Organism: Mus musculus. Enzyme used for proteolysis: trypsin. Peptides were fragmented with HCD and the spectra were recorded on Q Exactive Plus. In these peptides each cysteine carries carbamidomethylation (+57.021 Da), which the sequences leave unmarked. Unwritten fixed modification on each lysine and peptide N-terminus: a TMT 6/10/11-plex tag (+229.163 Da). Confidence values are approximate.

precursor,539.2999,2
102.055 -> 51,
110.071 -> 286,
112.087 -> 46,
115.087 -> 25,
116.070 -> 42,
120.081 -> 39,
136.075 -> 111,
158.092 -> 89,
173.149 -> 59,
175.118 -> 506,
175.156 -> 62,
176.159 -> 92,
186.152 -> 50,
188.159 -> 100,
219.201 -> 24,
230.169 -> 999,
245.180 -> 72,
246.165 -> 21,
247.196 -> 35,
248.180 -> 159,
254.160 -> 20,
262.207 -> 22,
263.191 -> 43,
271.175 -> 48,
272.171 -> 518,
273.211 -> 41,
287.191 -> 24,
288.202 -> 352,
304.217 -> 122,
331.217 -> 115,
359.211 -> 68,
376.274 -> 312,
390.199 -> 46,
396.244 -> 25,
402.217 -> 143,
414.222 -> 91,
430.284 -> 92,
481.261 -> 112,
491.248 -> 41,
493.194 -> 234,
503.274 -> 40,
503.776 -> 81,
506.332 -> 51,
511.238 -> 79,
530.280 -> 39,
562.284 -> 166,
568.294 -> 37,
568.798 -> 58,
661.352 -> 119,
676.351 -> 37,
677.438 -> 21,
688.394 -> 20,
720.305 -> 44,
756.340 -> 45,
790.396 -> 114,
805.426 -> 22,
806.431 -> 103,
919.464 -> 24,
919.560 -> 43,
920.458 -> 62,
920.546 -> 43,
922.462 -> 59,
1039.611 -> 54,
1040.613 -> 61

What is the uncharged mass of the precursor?
By the relation M = (m/z − 1.00728) × 2, M is 1076.585 Da.

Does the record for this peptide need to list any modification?
No, nothing to report.

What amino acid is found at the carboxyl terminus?
Arginine, symbol R.

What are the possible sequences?
- CTAVEIR	98%

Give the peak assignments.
{"102.055": "E immonium", "112.087": "R-NH3 immonium", "158.092": "y1-NH3+", "175.118": "y1+", "230.169": "intact tag", "271.175": "y2-NH3+", "288.202": "y2+", "390.199": "b1+", "491.248": "b2+", "562.284": "b3+", "661.352": "b4+", "688.394": "y6+", "790.396": "b5+"}

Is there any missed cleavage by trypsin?
There are none.

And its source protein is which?
RB1-inducible coiled-coil protein 1 (Rb1cc1, Q9ESK9), residues 838 to 844.

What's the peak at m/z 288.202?
The ion y2+ accounts for m/z 288.202: the last 2 residues (IR), charge 1+.

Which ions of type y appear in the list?
y1, y2 and y6.